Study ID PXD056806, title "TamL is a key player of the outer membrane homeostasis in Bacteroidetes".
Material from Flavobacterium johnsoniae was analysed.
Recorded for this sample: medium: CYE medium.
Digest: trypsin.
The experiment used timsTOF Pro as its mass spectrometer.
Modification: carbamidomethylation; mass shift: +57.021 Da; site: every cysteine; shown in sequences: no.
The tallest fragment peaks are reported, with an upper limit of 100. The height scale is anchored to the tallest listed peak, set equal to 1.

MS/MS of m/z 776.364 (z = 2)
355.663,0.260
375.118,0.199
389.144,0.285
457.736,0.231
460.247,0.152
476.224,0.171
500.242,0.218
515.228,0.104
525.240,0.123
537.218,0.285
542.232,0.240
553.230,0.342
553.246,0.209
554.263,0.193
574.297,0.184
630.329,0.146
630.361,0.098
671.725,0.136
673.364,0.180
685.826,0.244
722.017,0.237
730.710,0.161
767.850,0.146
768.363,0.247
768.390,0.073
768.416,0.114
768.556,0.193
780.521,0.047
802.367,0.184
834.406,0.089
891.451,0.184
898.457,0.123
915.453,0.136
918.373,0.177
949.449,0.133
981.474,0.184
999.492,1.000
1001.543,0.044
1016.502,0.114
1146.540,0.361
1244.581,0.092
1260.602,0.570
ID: YQNFPNDVNVGER
Chance of being right: 99%
Formula: C67H98N20O23
Calculated monoisotopic mass: 1550.7114 Da
Intensity explained: 43%
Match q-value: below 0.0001
Measured neutral mass: 1550.713 Da
Explained peaks: 999.492: y9, 1260.602: y11, 1146.540: y10, 389.144: b3-NH3, 685.826: y12-H2O 2+, 500.242: y9 2+, 553.246: b4, 574.297: y5, 981.474: y9-H2O, 673.364: y6, 460.247: y4, 767.850: prec-NH3 2+